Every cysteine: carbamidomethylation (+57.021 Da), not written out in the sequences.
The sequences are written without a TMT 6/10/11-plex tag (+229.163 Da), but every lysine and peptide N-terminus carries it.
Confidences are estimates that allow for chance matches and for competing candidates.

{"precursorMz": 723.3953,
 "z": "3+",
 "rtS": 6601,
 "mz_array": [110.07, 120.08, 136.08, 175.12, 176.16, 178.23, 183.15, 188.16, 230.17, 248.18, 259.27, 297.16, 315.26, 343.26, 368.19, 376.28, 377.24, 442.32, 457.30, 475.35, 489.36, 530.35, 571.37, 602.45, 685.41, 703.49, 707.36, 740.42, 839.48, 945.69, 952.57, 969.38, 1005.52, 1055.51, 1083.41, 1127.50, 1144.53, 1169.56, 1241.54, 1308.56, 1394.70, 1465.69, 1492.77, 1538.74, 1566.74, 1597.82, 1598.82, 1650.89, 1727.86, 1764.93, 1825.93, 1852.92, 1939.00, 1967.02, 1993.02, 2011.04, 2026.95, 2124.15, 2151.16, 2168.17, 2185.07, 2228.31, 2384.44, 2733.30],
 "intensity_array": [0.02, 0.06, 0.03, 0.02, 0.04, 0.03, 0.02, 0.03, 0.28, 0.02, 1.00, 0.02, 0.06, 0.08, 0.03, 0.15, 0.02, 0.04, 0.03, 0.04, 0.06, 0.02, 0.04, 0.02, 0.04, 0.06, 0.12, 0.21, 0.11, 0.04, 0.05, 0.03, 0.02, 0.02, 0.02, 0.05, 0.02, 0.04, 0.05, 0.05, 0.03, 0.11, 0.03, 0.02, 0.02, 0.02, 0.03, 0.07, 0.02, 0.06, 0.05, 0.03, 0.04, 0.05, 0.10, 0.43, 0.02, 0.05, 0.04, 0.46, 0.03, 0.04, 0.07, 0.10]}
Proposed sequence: LVENFTTMYDTILK with a sodium ion in place of a proton (+21.982 Da) (unlocalised)
Confidence: 0.90
Competing matches: n/a
Taxon: Bacillus subtilis
Observed mass: 2167.164 Da
Explained peaks:
2168.17  p
230.17  cleaved tag
376.28  y1
1465.69  b10
343.26  b1
120.08  Imm-F
315.26  a1
703.49  y4
489.36  y2
1825.93  y13
571.37  b3
442.32  b2
685.41  b4
136.08  Imm-Y
1598.82  y11 isotope
602.45  y3
1597.82  y11
1538.74  a11
1566.74  b11

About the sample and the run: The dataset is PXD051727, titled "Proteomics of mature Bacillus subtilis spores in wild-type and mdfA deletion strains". The sample under study is from Bacillus subtilis PY79. The sample: strain: PY79; material: mature spores; extract: high pH reversed-phase peptide fraction; fraction: 6. Digestion protease: trypsin. MS/MS acquired on Orbitrap Fusion.